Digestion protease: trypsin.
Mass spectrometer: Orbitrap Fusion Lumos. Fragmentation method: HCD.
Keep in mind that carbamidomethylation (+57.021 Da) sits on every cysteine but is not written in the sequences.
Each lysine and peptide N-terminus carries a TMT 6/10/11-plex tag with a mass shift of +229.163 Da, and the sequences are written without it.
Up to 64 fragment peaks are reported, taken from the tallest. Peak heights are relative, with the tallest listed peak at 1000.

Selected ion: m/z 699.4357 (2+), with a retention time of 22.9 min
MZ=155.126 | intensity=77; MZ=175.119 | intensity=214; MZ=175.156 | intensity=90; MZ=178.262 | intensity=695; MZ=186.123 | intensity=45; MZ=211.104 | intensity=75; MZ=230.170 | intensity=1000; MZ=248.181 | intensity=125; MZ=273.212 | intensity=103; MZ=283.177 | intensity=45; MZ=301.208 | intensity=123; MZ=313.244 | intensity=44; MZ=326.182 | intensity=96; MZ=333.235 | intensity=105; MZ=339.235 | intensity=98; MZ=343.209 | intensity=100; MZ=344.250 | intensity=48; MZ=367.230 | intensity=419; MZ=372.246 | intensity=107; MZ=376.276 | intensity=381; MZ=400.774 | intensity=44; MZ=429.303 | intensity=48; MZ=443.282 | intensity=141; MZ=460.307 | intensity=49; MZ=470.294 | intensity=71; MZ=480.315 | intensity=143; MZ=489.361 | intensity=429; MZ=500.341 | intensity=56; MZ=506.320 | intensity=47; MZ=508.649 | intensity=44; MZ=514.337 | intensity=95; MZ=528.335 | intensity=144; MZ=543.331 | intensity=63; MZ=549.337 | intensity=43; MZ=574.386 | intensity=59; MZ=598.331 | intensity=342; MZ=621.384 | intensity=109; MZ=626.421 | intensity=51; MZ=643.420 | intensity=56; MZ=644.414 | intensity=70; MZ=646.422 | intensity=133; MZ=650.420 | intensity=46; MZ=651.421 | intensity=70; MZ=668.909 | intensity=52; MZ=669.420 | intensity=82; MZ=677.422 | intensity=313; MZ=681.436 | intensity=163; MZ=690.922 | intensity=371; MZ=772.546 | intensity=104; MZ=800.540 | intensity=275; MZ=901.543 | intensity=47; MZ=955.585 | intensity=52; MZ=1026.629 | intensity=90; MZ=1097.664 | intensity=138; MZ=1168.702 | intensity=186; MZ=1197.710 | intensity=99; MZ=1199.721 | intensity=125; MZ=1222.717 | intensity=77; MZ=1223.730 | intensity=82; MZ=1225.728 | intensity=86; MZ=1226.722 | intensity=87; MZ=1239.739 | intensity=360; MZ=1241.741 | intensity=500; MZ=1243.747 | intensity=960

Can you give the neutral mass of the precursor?
The value is 1396.857 Da, the product of (m/z − 1.00728) and 2.

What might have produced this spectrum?
1. AAAKPGTPAR (confidence 99%)

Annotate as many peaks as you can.
175.119 y1, 230.170 whole tag, 273.212 a1, 301.208 b1, 326.182 y3-NH3, 343.209 y3, 344.250 a2, 372.246 b2, 443.282 b3, 500.341 internal-AAK, 528.335 b7^2, 549.337 y9^2, 598.331 y6, 690.922 precursor-NH3^2, 772.546 a4, 800.540 b4, 955.585 y7, 1026.629 y8, 1097.664 y9